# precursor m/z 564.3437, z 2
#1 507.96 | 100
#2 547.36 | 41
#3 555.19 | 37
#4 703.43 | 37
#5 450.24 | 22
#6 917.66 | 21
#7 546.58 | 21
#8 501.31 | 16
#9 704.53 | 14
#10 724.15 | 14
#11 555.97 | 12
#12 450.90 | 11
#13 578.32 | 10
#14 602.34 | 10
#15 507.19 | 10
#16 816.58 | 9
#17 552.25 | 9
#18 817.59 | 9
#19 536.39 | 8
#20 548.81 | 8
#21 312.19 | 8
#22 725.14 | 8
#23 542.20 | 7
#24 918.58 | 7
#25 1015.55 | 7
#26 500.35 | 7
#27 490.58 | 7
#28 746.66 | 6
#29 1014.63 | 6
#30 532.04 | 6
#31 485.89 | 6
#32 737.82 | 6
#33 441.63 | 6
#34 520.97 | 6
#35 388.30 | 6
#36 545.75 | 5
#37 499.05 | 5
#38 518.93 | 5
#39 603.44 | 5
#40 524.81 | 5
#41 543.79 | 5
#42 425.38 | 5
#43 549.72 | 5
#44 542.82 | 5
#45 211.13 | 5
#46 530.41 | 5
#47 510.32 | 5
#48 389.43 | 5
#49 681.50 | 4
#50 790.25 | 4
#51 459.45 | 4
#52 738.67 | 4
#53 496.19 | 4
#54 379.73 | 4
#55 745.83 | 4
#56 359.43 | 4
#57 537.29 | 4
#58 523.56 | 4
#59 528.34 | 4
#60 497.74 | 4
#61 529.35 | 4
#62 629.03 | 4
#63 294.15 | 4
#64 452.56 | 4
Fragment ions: b2 (211.13); b3-18 (294.15); b3 (312.19); y4 (388.30); b4 (425.38); y9-18^2 (450.24); y5 (501.31); y10^2 (507.96); precursor-18^2 (555.19); y6 (602.34); y6 isotope (603.44); y7 (703.43); y7 isotope (704.53); y8 (816.58); y9 (917.66); y9 isotope (918.58); y10 (1014.63)
Interpretation: IPTITTLAAAR
How sure: high, 99%
PTMs: none
Molecular formula: C50H90N14O15
Calculated monoisotopic mass: 1126.6710 Da
Error: +1.6 ppm
Matched intensity: 48%
Cleavages seen: 7 of 10
Neutral mass: 1126.673 Da
Order not shown by the fragments: A8-R11

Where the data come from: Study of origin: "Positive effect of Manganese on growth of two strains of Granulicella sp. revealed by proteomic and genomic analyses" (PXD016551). Source organism: Granulicella sp. The enzyme used for digestion was trypsin. The mass spectrometer used was LTQ Orbitrap Velos, with CID as the fragmentation method. The fragment scans are low resolution (about ±0.5 m/z).